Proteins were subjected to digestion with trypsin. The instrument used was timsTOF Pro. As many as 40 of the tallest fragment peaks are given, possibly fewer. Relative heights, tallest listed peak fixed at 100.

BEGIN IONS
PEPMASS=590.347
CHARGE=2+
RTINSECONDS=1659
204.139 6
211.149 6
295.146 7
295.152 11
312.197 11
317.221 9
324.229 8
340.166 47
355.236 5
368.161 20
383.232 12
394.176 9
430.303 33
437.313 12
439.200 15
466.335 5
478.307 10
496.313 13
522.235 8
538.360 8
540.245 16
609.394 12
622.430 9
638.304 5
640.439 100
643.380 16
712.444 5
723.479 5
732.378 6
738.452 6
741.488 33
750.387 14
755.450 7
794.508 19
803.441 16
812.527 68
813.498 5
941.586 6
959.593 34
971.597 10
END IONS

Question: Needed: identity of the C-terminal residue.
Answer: Lysine (K)

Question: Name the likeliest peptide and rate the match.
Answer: [+57.0215]-YFATPLLLGK (0.85)

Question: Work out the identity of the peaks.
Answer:
317.221 → y3
324.229 → PLL internal
340.166 → a2
368.161 → b2
383.232 → ATPL internal
430.303 → y4
437.313 → PLLL internal
439.200 → b3
522.235 → b4-H2O
540.245 → b4
640.439 → y6
723.479 → y7-H2O
732.378 → b6-H2O
741.488 → y7
750.387 → b6
794.508 → y8-H2O
812.527 → y8
941.586 → y9-H2O
959.593 → y9

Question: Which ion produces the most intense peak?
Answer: For m/z 640.439, the assignment is y6: the last 6 residues (PLLLGK), charge 1+.

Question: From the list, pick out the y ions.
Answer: y3, y4, y6, y7, y8 and y9.

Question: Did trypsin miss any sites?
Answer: Count: 0.